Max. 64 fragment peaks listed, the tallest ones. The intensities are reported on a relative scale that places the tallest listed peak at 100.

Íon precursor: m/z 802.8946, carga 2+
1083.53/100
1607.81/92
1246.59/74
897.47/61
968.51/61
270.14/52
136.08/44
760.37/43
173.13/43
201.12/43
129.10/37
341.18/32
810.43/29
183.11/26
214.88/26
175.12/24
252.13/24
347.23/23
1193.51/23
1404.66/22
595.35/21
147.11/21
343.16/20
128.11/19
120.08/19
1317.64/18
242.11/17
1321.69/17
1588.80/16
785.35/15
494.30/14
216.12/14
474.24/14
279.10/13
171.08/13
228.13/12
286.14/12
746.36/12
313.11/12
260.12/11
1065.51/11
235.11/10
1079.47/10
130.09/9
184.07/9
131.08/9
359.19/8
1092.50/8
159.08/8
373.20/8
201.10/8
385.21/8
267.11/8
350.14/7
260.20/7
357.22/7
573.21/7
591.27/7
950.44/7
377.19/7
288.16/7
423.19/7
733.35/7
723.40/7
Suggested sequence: VTSAYDASSQTFSLK
Reliability: almost certain
Molecular formula: C70H109N17O26; Calculated mass: 1603.7730 Da; Precursor error: +1.0 ppm; Explained intensity: 63%; Bond coverage: 13 of 14; Organism: Brachypodium distachyon; Precursor neutral mass: 1603.775 Da
Peak labels:
mz,ion
120.08,imm(F)
129.10,y1-H2O
130.09,y1-NH3
131.08,internal-SA-CO
136.08,imm(Y)
147.11,y1
159.08,internal-SA
173.13,a2
183.11,b2-H2O
201.12,b2
235.11,internal-AY
242.11,internal-TSA-H2O
260.12,internal-TSA
260.20,y2
270.14,b3-H2O
279.10,internal-YD
288.16,b3
341.18,b4-H2O
347.23,y3
350.14,internal-AYD
359.19,b4
423.19,internal-TSAY
494.30,y4
595.35,y5
723.40,y6
810.43,y7
897.47,y8
968.51,y9
1065.51,y10-H2O
1083.53,y10
1246.59,y11
1317.64,y12
1404.66,y13

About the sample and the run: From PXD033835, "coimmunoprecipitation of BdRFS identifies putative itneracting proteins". organism=Brachypodium distachyon. The sample: material: leaf; health: healthy; extract: co-immunoprecipitation eluate, in-gel trypsin digest. Digestion was done with trypsin. Analysis was carried out on Q Exactive HF. Multiply charged fragments may be listed at their singly charged m/z, since the data were charge-deconvoluted.